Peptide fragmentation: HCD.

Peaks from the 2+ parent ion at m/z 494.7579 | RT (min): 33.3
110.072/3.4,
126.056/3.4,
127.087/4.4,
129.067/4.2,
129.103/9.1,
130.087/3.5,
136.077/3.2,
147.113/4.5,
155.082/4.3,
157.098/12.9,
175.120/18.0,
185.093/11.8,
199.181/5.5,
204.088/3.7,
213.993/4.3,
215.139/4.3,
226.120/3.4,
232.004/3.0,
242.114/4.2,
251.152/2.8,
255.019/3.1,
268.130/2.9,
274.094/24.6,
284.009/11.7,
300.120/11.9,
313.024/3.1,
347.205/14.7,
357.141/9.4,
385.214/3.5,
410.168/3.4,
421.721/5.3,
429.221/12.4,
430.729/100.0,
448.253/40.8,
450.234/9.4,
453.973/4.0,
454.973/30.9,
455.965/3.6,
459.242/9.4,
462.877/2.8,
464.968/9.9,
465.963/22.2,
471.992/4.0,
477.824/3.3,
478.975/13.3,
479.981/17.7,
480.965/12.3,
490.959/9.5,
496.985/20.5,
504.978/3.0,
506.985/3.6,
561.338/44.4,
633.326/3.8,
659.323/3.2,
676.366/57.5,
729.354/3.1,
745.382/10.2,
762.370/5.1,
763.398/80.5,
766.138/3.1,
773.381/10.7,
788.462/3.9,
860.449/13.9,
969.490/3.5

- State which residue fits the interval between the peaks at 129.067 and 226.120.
  A difference of 97.053 is observed; it matches proline (P), residue mass 97.053.

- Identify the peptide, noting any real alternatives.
  - AGPSDLTATR - near certain, 99%

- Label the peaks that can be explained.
  y8(2+) at 430.729; y7 at 763.398; y6 at 676.366; y5 at 561.338; y4 at 448.253; y1 at 175.120; y3 at 347.205; y8 at 860.449; internal PS-CO at 157.098; internal PSD at 300.120; internal PS at 185.093; y7-H2O at 745.382; y9(2+) at 459.242; internal GPSD at 357.141; y9-H2O(2+) at 450.234; y8-H2O(2+) at 421.721; internal GP-CO at 127.087; internal GP at 155.082; internal LT at 215.139; b2 at 129.067; internal GPS at 242.114; b5-H2O at 410.168; b3 at 226.120